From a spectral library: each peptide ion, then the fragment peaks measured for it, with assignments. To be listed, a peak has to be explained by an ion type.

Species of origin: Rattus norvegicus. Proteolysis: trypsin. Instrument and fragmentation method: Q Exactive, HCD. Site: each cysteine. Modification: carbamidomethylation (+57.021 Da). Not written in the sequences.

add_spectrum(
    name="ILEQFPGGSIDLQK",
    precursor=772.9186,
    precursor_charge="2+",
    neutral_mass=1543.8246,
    peak_list=[(147.11, 14, "y1"), (173.13, 12, "int SI-CO"), (199.18, 57, "a2"), (201.12, 9, "int SI"), (227.18, 30, "b2"), (229.12, 6, "int ID"), (240.10, 13, "int EQ-H2O"), (258.11, 19, "int EQ"), (258.15, 9, "y2-NH3"), (275.17, 7, "y2"), (356.22, 7, "b3"), (371.19, 18, "int LEQ"), (388.25, 8, "y3"), (503.28, 8, "y4"), (518.26, 8, "int LEQF"), (527.24, 14, "int PGGSID"), (768.39, 6, "b7-NH3"), (817.44, 8, "y8"), (914.49, 100, "y9"), (1061.55, 21, "y10"), (1318.65, 8, "y12")]
)
Chance of being right: 99%